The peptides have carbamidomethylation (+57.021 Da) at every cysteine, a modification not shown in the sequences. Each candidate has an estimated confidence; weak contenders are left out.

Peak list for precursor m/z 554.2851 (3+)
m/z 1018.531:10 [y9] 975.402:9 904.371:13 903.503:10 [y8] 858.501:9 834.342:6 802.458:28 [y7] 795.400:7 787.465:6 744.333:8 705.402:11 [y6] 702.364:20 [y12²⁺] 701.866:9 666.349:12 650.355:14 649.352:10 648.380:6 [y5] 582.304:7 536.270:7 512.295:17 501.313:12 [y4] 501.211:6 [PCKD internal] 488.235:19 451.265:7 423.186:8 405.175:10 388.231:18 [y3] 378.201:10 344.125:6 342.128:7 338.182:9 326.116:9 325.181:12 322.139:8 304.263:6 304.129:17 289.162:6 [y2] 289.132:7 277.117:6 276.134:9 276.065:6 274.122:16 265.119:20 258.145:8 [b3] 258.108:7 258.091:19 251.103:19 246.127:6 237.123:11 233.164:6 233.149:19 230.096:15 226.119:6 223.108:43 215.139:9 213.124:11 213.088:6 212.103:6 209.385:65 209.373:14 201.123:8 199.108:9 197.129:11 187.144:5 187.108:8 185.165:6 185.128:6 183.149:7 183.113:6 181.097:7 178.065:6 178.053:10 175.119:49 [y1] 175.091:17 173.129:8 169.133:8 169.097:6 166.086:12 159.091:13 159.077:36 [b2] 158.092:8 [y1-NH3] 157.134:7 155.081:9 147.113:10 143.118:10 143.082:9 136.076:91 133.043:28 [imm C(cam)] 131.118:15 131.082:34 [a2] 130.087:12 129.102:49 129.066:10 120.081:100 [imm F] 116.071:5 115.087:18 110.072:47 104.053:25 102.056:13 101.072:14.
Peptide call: SAVPCKDTPGFIVNR
Match confidence: 99%
Elemental formula: C72H117N21O22S | Theoretical neutral mass: 1659.8403 Da | Share of listed intensity explained: 27% | Backbone bonds with an ion: 11 of 14 | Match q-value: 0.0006 | Precursor neutral mass: 1659.833 Da

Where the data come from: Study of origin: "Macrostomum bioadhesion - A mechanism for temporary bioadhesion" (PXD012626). This one is from Macrostomum lignano. Sample details: strain: DV1. The enzyme used for digestion was trypsin. Measured on Q Exactive (HCD).